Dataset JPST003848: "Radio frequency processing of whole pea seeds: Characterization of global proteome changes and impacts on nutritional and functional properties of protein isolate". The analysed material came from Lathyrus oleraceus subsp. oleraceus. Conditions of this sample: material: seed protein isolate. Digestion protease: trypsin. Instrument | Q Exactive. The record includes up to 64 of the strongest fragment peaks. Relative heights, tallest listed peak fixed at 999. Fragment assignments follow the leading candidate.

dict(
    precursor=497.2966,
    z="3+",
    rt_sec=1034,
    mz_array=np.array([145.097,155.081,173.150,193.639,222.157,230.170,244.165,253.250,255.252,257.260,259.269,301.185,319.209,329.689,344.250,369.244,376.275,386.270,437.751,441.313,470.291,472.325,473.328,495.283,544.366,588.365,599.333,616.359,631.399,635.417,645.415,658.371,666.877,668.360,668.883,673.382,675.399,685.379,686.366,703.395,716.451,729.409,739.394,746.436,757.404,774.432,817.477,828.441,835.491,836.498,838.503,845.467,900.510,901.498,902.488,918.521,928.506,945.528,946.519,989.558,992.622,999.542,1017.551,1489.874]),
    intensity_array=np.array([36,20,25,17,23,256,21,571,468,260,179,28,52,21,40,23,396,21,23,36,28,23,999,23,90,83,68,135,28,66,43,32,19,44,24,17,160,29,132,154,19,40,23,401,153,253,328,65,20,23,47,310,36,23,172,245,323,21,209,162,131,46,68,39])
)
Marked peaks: 473.328 = y(2), 746.436 = a(5), 376.275 = y(1), 817.477 = a(6), 928.506 = b(7)-H2O, 845.467 = b(6), 230.170 = cleaved tag, 774.432 = b(5), 918.521 = a(7), 946.519 = b(7), 989.558 = a(8), 675.399 = a(4), 703.395 = b(4), 757.404 = b(5)-NH3, 616.359 = b(3), 686.366 = b(4)-NH3, 544.366 = y(3), 588.365 = a(3), 599.333 = b(3)-NH3, 1017.551 = b(8), 828.441 = b(6)-NH3, 999.542 = b(8)-H2O, 645.415 = y(4), 1489.874 = prec, 685.379 = b(4)-H2O, 470.291 = b(2)-NH3, 386.270 = b(1), 244.165 = b(2)(2+), 716.451 = y(5), 193.639 = b(1)(2+)
Match: [+229.1629]-RTESAATAPK[+229.1629]
Reliability: secure
Matched intensity: 67%
Bonds covered: 9 of 9
Protein: Histone H2A (KIW84_057823, A0A9D4X243)
Location: 219-228
Organism: Pisum sativum